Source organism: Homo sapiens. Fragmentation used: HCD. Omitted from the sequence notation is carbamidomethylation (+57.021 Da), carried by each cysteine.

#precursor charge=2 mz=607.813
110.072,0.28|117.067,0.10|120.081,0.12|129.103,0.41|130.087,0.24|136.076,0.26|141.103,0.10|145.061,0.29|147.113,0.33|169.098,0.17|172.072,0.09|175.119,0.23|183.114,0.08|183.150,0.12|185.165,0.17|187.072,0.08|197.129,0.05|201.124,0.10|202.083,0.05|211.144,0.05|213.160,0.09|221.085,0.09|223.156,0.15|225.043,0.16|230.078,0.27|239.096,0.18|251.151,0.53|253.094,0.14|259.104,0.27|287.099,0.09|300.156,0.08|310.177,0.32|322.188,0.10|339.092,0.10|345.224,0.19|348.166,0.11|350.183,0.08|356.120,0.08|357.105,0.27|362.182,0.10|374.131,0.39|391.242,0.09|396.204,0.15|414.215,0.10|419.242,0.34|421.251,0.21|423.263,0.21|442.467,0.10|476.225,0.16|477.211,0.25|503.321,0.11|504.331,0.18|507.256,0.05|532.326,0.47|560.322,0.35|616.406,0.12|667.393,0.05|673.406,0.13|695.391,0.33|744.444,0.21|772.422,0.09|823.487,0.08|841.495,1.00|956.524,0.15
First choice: SGNDPAIHLYK
Confidence: 99%
PTMs: none; Explained intensity: 69%; From protein: KICSTOR complex protein kaptin (KPTN, Q9Y664); Stretches of unproven order: S1-G2
Fragment ions: imm H 110.072, a2 117.067, y1-H2O 129.103, y1-NH3 130.087, imm Y 136.076, int. PA-CO 141.103, b2 145.061, y1 147.113, int. PA 169.098, int. GN 172.072, int. ND-CO 202.083, int. IH-CO 223.156, int. ND 230.078, int. IH 251.151, b3 259.104, int. GND 287.099, y2 310.177, int. AIH 322.188, b4-H2O 356.120, b4-NH3 357.105, b4 374.131, int. HLY 414.215, int. PAIH 419.242, y7++ 421.251, y3 423.263, int. PAIHL 532.326, y4 560.322, y5 673.406, int. PAIHLY 695.391, y6 744.444, y7 841.495, y8 956.524